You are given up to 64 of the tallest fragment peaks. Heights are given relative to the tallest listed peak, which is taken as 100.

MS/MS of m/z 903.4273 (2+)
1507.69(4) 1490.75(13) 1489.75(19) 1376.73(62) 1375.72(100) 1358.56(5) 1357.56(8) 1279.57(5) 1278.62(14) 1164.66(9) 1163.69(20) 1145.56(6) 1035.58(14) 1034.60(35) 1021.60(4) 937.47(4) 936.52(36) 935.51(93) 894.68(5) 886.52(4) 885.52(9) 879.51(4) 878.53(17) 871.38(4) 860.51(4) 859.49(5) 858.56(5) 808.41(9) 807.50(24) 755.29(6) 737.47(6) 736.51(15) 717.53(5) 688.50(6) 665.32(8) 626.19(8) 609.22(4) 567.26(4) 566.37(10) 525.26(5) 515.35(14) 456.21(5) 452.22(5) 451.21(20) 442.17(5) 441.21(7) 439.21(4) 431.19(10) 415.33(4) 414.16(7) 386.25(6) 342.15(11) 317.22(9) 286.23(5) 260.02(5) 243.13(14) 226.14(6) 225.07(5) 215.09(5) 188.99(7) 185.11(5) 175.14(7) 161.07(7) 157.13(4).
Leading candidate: GMQNPDEVGAAAVDYLR - 0.99
Calculated monoisotopic mass: 1804.8414 Da; Explained intensity: 79%; Backbone bonds with an ion: 14 of 16; Precursor neutral mass: 1804.840 Da
Annotated peaks:
1507.69(4) [unknown] 1490.75(13) [y14 13C] 1489.75(19) [y14] 1376.73(62) [y13 13C] 1375.72(100) [y13] 1358.56(5) [unknown] 1357.56(8) [unknown] 1279.57(5) [y12 13C] 1278.62(14) [y12] 1164.66(9) [y11 13C] 1163.69(20) [y11] 1145.56(6) [y11-H2O] 1035.58(14) [y10 13C] 1034.60(35) [y10] 1021.60(4) [unknown] 937.47(4) [unknown] 936.52(36) [y9 13C] 935.51(93) [y9] 894.68(5) [p-H2O 2+] 886.52(4) [unknown] 885.52(9) [unknown] 879.51(4) [y8 13C] 878.53(17) [y8] 871.38(4) [b8] 860.51(4) [unknown] 859.49(5) [unknown] 858.56(5) [unknown] 808.41(9) [y7 13C] 807.50(24) [y7] 755.29(6) [b7-NH3] 737.47(6) [y6 13C] 736.51(15) [y6] 717.53(5) [unknown] 688.50(6) [y13 2+] 665.32(8) [y5] 626.19(8) [b6-NH3] 609.22(4) [unknown] 567.26(4) [y4 13C] 566.37(10) [y4] 525.26(5) [unknown] 515.35(14) [unknown] 456.21(5) [unknown] 452.22(5) [y3 13C] 451.21(20) [y3] 442.17(5) [unknown] 441.21(7) [unknown] 439.21(4) [unknown] 431.19(10) [b4] 415.33(4) [unknown] 414.16(7) [b4-NH3] 386.25(6) [unknown] 342.15(11) [unknown] 317.22(9) [b3] 286.23(5) [unknown] 260.02(5) [unknown] 243.13(14) [unknown] 226.14(6) [unknown] 225.07(5) [unknown] 215.09(5) [unknown] 188.99(7) [b2] 185.11(5) [unknown] 175.14(7) [y1] 161.07(7) [a2] 157.13(4) [y1-H2O].

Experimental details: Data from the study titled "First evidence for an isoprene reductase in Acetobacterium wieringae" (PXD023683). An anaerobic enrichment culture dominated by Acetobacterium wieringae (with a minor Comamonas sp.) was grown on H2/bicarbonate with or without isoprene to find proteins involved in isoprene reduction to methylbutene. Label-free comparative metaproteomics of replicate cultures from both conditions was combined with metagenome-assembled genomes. Conditions of this sample: organism: enrichment culture (Acetobacterium wieringae and Comamonas sp.); material: cells; medium: H2/bicarbonate minimal medium; treatment: no isoprene; time: 10 days. The digesting enzyme was trypsin. Peptides were fragmented with HCD and the spectra were recorded on Orbitrap Fusion Lumos. Fragment m/z values are accurate only to about 0.5.